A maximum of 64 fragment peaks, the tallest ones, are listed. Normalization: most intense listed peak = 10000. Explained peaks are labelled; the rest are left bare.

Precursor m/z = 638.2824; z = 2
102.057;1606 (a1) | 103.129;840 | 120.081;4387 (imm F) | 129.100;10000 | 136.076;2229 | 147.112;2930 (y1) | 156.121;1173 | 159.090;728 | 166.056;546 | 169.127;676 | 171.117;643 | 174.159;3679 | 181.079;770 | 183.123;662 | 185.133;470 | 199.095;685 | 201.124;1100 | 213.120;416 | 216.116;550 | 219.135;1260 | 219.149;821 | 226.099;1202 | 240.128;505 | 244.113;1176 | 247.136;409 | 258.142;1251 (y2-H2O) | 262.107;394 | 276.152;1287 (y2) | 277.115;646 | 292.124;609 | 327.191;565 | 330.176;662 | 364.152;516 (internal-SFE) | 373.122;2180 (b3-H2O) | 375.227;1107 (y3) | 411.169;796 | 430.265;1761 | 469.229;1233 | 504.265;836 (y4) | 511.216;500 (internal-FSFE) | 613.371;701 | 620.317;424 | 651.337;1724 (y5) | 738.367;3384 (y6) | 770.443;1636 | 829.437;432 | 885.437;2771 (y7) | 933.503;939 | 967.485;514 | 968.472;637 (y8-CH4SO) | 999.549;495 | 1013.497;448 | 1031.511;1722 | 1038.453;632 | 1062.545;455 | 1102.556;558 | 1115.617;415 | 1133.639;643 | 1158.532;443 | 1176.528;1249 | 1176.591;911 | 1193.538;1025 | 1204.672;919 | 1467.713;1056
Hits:
  ENM(ox)FSFEVEK - 0.99
Formula: C56H82N12O20S
Precursor mass error: +1.1 ppm
Share of listed intensity explained: 32%
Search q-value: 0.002
Residues whose order the peaks leave open: E1-M3
Probably co-isolated: LSFVYQNEYPKDPVSK (3+, m/z 638.66): 201.124 b2, 430.265 y4, 770.443 y7, 933.503 y8, 1062.545 y9, 1176.591 y10, 1467.713 y12

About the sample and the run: Peptides were generated by digestion with trypsin.